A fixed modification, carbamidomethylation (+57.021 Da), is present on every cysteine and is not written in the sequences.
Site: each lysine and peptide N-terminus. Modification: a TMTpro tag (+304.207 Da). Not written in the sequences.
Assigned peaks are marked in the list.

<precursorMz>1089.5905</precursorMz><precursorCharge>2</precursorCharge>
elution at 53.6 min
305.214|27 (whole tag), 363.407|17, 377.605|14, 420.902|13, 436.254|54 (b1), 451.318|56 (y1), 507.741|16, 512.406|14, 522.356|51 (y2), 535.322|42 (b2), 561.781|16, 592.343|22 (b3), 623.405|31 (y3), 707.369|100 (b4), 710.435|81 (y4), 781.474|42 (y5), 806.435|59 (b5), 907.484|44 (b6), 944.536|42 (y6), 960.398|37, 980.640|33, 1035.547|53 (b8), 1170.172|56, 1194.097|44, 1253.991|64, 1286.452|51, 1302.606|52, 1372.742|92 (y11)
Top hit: MVGDVTGAQAYASTAK
P(correct): 0.99
Other possibilities: none
Precursor mass error: +0.8 ppm
Cleavages seen: 13 of 15
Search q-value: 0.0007
Measured neutral mass: 2177.166 Da

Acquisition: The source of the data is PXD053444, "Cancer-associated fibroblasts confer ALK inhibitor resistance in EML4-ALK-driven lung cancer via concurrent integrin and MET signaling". Organism(s): Homo sapiens. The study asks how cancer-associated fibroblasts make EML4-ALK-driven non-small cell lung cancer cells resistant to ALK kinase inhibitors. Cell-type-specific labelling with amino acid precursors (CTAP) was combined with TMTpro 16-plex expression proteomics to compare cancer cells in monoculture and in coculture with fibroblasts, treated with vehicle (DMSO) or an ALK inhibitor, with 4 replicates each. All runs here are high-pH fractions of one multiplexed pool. Recorded for this sample: run type: fraction series; extract: whole proteome (no phospho-enrichment); tmt channels: vehicle (DMSO) or ALK inhibitor (AL1), monoculture or coculture with fibroblasts, 4 replicates each; fraction: 17. Cleaved with trypsin. Acquisition was done on Q Exactive.